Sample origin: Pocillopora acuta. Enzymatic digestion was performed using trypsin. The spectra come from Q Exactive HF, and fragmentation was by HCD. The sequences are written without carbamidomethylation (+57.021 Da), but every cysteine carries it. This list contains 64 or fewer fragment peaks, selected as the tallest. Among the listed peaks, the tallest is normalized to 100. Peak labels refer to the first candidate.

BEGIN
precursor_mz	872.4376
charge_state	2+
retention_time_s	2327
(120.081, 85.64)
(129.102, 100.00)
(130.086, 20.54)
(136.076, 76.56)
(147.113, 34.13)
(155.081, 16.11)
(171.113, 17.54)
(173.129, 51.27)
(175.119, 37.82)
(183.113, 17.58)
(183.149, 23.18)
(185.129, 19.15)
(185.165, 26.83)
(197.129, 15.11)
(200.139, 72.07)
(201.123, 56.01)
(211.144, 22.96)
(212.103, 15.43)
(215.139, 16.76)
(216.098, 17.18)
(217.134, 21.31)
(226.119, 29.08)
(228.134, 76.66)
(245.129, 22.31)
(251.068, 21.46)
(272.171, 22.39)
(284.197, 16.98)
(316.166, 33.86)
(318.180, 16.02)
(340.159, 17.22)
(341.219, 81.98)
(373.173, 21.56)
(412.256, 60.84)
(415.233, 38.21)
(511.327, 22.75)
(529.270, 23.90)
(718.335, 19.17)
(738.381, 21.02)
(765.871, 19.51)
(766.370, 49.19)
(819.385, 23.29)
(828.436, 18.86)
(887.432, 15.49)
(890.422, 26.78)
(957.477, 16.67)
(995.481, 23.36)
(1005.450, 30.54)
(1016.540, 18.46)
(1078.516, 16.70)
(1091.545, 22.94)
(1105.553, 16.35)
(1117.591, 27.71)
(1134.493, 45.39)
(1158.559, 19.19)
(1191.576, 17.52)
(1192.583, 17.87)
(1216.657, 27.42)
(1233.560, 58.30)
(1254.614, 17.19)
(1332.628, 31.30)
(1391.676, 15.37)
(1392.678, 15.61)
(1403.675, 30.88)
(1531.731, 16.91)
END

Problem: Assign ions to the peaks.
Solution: y1 147.113, y6 718.335, y7 819.385, y8 890.422, y9 1005.450, y10 1134.493, y11 1233.560, y12 1332.628, y13 1403.675, b2 228.134, b3 341.219, b4 412.256, b5 511.327, y1-H2O 129.102, y1-NH3 130.086, y2-NH3 201.123, a2 200.139, LAV internal 284.197

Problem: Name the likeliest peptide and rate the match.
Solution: NLLAVVEDATNQEEAK
Confidence: 99%
Next best: nothing close

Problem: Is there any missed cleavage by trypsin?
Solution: No.

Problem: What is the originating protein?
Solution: 14-3-3 domain-containing protein (pdam_00009842, A0A3M6TLH9, Pocillopora damicornis), residues 105 to 120; the same sequence is also encoded elsewhere (other genes: 1).

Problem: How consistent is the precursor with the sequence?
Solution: The mass error is -4.6 ppm, as the calculated m/z is 872.4416.